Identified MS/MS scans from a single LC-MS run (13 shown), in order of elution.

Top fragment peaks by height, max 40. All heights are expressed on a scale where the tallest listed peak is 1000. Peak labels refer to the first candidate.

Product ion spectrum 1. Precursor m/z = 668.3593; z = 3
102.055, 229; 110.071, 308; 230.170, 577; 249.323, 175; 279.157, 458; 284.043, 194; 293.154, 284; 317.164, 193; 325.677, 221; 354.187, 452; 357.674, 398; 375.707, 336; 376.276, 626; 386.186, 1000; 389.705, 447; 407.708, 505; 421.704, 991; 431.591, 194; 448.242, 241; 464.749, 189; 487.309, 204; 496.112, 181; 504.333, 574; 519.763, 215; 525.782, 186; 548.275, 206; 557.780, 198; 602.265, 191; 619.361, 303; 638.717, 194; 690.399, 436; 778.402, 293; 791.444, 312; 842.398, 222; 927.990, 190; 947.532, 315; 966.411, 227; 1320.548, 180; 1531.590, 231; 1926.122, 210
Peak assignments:
mz,ion
376.276,y1 +K(tmt)
504.333,y2 +Q
619.361,y3 +D
690.399,y4 +A
791.444,y5 +T
947.532,y7 +GV
448.242,b2 +(tmt)-M(ox)A
293.154,b3²⁺ +H
357.674,b4²⁺ +E
386.186,b5²⁺ +G
842.398,b6 +A
421.704,b6²⁺
487.309,y2-NH3
778.402,b6-CH4SO
519.763,b8-H2O²⁺
548.275,b9-H2O²⁺
102.055,immonium E
110.071,immonium H
230.170,whole tag
Rank 1: (tmt)-M(ox)AHEGALTGVTADQK(tmt) 99%
Cleavages seen: 11 of 14
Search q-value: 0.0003
Neutral mass: 2002.056 Da

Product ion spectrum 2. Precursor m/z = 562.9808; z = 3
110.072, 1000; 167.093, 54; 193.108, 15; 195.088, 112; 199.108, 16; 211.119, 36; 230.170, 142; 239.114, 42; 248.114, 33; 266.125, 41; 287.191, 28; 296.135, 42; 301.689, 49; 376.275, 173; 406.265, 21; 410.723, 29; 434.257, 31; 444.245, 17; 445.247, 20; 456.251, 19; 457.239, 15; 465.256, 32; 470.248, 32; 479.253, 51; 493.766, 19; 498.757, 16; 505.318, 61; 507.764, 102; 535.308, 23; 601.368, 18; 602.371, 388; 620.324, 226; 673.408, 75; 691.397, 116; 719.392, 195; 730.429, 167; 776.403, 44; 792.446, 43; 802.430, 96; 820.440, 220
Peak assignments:
mz,ion
376.275,y1 +K(tmt)
505.318,y2 +E
602.371,y3 +P
301.689,y3²⁺
673.408,y4 +A
730.429,y5 +G
287.191,b1 +(tmt)-G
434.257,b2 +F
620.324,b4 +EG
719.392,b5 +V
820.440,b6 +T
479.253,b7²⁺ +H
507.764,b8²⁺ +G
802.430,b6-H2O
470.248,b7-H2O²⁺
498.757,b8-H2O²⁺
406.265,a2
535.308,a3
691.397,a5
792.446,a6
167.093,int. HG-CO
195.088,int. HG
211.119,int. TH-CO
239.114,int. TH
266.125,int. HGA
296.135,int. THG
110.072,immonium H
230.170,whole tag
Rank 1: (tmt)-GFEGVTHGAPEK(tmt) 99%
Cleavages seen: 10 of 11
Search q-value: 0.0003
Neutral mass: 1685.921 Da

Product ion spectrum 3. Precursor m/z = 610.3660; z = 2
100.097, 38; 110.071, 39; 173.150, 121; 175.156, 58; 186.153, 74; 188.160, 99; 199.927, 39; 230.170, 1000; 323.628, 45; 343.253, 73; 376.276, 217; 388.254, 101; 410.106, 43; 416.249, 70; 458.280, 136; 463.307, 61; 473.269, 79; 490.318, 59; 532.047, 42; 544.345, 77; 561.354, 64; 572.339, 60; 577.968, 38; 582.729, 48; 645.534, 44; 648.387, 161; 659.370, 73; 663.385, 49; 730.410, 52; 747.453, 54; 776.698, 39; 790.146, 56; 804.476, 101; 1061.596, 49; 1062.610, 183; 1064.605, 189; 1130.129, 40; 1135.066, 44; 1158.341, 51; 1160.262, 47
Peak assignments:
mz,ion
376.276,y1 +K(tmt)
490.318,y2 +N
561.354,y3 +A
648.387,y4 +S
747.453,y5 +V
804.476,y6 +G
416.249,b1 +(tmt)-W
473.269,b2 +G
572.339,b3 +V
659.370,b4 +S
730.410,b5 +A
388.254,a1
544.345,a3
230.170,whole tag
Rank 1: (tmt)-WGVSANK(tmt) 99%
Cleavages seen: 6 of 6
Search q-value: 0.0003
Neutral mass: 1218.717 Da

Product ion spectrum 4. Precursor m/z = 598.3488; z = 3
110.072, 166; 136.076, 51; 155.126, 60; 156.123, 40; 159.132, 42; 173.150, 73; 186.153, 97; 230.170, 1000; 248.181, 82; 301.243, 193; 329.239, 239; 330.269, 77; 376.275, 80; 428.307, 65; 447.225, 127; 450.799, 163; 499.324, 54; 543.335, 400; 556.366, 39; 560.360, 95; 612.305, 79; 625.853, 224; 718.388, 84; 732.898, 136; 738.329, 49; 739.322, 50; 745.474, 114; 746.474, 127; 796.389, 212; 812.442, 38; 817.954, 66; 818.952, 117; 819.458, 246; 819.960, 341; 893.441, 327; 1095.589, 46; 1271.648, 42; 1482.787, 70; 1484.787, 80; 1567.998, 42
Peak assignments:
mz,ion
376.275,y1 +K(tmt)
612.305,y3 +SC(mmts)
796.389,y5 +PS
893.441,y6 +P
447.225,y6²⁺
625.853,y7²⁺ +K(tmt)
732.898,y9²⁺ +VD
329.239,b1 +(tmt)-V
428.307,b2 +V
543.335,b3 +D
450.799,b4²⁺ +K(tmt)
499.324,b5²⁺ +P
301.243,a1
230.170,whole tag
Rank 1: (tmt)-VVDK(tmt)PPSSC(mmts)K(tmt) 99%
Cleavages seen: 7 of 9
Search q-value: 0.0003
Neutral mass: 1792.025 Da

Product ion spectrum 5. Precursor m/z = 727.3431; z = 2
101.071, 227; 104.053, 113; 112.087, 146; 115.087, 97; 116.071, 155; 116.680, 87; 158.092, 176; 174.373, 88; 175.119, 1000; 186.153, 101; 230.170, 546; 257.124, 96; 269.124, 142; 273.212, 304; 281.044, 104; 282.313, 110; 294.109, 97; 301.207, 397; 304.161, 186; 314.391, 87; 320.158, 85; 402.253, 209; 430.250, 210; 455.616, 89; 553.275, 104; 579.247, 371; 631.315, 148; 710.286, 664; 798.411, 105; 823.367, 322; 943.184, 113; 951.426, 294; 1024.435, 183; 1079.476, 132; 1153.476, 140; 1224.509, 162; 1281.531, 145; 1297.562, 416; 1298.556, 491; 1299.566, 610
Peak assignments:
mz,ion
175.119,y1 +R
304.161,y2 +E
631.315,y5 +QQA
1024.435,y8 +C(mmts)ML
1153.476,y9 +E
301.207,b1 +(tmt)-A
430.250,b2 +E
579.247,b3 +C(mmts)
710.286,b4 +M
823.367,b5 +L
951.426,b6 +Q
1079.476,b7 +Q
158.092,y1-NH3
273.212,a1
402.253,a2
257.124,int. QQ
281.044,int. C(mmts)M
101.071,immonium Q
104.053,immonium M
112.087,immonium R-NH3
230.170,whole tag
Rank 1: (tmt)-AEC(mmts)MLQQAER 99%
Cleavages seen: 9 of 9
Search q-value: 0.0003
Neutral mass: 1452.672 Da

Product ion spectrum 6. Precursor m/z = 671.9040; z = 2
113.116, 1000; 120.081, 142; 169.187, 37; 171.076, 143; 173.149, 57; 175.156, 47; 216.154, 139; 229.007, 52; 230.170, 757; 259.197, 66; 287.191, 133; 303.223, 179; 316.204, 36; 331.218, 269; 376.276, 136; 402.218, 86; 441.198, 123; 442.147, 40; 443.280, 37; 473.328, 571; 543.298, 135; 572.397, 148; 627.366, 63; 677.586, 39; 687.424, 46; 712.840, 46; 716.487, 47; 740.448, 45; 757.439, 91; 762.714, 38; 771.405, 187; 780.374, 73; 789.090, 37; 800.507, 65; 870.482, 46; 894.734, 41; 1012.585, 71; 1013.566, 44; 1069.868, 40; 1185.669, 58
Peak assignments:
mz,ion
376.276,y1 +K(tmt)
473.328,y2 +P
572.397,y3 +V
687.424,y4 +D
800.507,y5 +L
1012.585,y7 +PD
331.218,b1 +(tmt)-T
543.298,b3 +PD
771.405,b5 +LD
870.482,b6 +V
303.223,a1
441.198,int. PDLD
230.170,whole tag
Rank 1: (tmt)-TPDLDVPK(tmt) 99%
Cleavages seen: 6 of 7
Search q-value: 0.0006
Neutral mass: 1341.793 Da

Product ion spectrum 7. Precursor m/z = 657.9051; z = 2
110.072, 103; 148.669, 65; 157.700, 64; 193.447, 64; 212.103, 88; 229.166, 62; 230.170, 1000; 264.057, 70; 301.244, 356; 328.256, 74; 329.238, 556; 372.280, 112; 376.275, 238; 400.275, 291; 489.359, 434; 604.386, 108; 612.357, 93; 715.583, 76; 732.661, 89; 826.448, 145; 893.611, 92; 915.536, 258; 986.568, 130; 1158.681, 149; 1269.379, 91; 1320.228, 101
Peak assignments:
mz,ion
376.275,y1 +K(tmt)
489.359,y2 +L
604.386,y3 +D
915.536,y6 +PDV
986.568,y7 +A
329.238,b1 +(tmt)-V
400.275,b2 +A
612.357,b4 +PD
826.448,b6 +VD
301.244,a1
372.280,a2
230.170,whole tag
Rank 1: (tmt)-VAPDVDLK(tmt) 99%
Cleavages seen: 6 of 7
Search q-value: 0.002
Neutral mass: 1313.796 Da

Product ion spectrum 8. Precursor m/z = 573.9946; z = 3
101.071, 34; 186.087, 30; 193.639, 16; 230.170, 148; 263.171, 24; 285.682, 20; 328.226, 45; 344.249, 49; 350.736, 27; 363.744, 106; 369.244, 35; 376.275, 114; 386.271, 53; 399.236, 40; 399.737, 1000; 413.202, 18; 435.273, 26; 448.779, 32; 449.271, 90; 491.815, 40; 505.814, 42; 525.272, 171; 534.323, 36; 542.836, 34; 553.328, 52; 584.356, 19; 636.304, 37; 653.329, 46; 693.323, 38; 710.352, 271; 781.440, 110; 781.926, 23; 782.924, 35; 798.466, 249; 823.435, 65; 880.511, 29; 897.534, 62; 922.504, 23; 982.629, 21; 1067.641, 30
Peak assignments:
mz,ion
376.275,y1 +K(tmt)
525.272,y2 +C(mmts)
653.329,y3 +Q
710.352,y4 +G
823.435,y5 +I
922.504,y6 +V
386.271,b1 +(tmt)-R
193.639,b1²⁺
285.682,b3²⁺ +PS
798.466,b5 +LD
399.737,b5²⁺
897.534,b6 +V
449.271,b6²⁺
505.814,b7²⁺ +I
1067.641,b8 +G
534.323,b8²⁺
636.304,y3-NH3
693.323,y4-NH3
553.328,b3-NH3
781.440,b5-NH3
880.511,b6-NH3
186.087,int. GQ
413.202,int. PSLD
101.071,immonium Q
230.170,whole tag
Rank 1: (tmt)-RPSLDVIGQC(mmts)K(tmt) 99%
Cleavages seen: 8 of 10
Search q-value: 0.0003
Neutral mass: 1718.962 Da

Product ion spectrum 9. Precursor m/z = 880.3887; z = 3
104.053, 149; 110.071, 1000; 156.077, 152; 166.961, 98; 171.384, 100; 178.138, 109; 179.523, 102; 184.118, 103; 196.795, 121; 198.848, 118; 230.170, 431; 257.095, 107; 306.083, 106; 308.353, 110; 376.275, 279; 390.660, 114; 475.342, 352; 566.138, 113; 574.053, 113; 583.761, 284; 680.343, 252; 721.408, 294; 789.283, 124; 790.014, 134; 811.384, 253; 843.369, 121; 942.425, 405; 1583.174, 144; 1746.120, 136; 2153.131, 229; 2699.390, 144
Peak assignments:
mz,ion
376.275,y1 +K(tmt)
475.342,y2 +V
721.408,y4 +MD
680.343,b4
811.384,b5 +M
942.425,b6 +M
583.761,b8²⁺ +HS
104.053,immonium M
110.071,immonium H
230.170,whole tag
Rank 1: (tmt)-TYEGMMHSSC(mmts)QQEMMDVK(tmt) 90%
Cleavages seen: 7 of 17
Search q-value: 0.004
Neutral mass: 2638.144 Da

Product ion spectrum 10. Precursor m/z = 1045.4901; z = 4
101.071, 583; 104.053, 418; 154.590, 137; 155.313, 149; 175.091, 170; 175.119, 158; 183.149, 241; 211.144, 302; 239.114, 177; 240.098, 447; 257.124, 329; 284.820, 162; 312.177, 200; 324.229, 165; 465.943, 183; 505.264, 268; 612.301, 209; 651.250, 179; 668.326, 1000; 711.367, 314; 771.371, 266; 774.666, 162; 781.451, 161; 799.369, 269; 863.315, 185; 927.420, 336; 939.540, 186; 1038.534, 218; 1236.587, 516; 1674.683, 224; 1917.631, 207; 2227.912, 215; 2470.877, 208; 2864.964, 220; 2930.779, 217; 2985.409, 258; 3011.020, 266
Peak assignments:
mz,ion
175.119,y1 +R
312.177,y2 +H
612.301,y4 +YH
711.367,y5 +V
1236.587,y10
505.264,b3 +(tmt)-GSM
668.326,b4 +Y
799.369,b5 +M
927.420,b6 +Q
771.371,a5
324.229,int. PLL
101.071,immonium Q
104.053,immonium M
Rank 1: (tmt)-GSMYMQQQQPLLSTQDFNMAADIDPQNADVYHHR 90%
Cleavages seen: 9 of 33
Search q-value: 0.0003
Neutral mass: 4177.931 Da

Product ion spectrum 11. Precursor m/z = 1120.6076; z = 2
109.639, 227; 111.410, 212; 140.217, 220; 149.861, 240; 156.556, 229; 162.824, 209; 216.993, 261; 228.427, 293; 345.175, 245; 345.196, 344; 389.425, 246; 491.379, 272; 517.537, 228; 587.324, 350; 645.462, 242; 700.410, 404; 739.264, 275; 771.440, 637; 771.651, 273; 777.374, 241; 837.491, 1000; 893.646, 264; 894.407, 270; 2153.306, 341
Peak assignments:
mz,ion
837.491,y7
345.196,b1 +(tmt)-D
587.324,b3 +LE
700.410,b4 +L
771.440,b5 +A
Rank 1: (tmt)-DLELAVPGTYDPNQPIIR 90%
Cleavages seen: 5 of 17
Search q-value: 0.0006
Neutral mass: 2239.201 Da

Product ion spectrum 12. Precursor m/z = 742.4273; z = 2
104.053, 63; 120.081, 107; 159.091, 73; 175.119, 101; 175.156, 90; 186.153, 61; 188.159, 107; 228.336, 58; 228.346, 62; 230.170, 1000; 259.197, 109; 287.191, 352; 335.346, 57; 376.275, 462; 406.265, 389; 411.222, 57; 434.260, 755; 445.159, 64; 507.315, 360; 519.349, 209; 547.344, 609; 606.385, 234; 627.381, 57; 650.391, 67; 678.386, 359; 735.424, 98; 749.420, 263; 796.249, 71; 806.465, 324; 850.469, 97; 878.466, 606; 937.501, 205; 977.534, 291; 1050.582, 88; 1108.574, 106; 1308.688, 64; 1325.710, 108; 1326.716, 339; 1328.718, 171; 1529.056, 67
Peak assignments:
mz,ion
376.275,y1 +K(tmt)
507.315,y2 +M
606.385,y3 +V
735.424,y4 +E
806.465,y5 +A
937.501,y6 +M
1050.582,y7 +I
287.191,b1 +(tmt)-G
434.260,b2 +F
547.344,b3 +I
678.386,b4 +M
749.420,b5 +A
878.466,b6 +E
977.534,b7 +V
1108.574,b8 +M
259.197,a1
406.265,a2
519.349,a3
650.391,a4
850.469,a6
104.053,immonium M
120.081,immonium F
230.170,whole tag
Rank 1: (tmt)-GFIMAEVMK(tmt) 99%
Cleavages seen: 8 of 8
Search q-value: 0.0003
Neutral mass: 1482.840 Da

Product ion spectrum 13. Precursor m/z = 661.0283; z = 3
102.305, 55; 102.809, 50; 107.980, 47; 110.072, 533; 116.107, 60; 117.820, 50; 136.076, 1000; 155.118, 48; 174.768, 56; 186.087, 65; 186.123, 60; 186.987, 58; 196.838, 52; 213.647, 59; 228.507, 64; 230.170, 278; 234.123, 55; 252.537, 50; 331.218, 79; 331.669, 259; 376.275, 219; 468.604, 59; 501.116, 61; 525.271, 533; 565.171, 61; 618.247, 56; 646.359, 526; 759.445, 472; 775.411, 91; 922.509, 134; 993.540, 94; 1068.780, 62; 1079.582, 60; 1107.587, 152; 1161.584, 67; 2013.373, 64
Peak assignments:
mz,ion
376.275,y1 +K(tmt)
525.271,y2 +C(mmts)
331.669,y3²⁺ +H
775.411,y4 +I
331.218,b1 +(tmt)-T
646.359,b4 +SLD
759.445,b5 +L
922.509,b6 +Y
993.540,b7 +A
1107.587,b8 +N
186.087,int. AN
110.072,immonium H
136.076,immonium Y
230.170,whole tag
Rank 1: (tmt)-TSLDLYANVIHC(mmts)K(tmt) 99%
Cleavages seen: 10 of 12
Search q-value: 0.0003
Neutral mass: 1980.063 Da

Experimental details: organism=Oryctolagus cuniculus. The study tests whether microflow LC-MS/MS can replace nanoflow LC-MS/MS for deep TMT-based proteomics, applied to rabbit left ventricular myocardium from severe daunorubicin-induced cardiomyopathy. Three daunorubicin-treated and three saline control rabbits were TMT-labelled, pooled, and analysed after 1D or 2D (high-pH fractionation) separation. Recorded for this sample: strain: New Zealand White; material: left ventricular myocardium; tmt channels: daunorubicin-treated and saline control, 3 animals each. Digestion protease: trypsin. Which instrument and fragmentation? Q Exactive and HCD.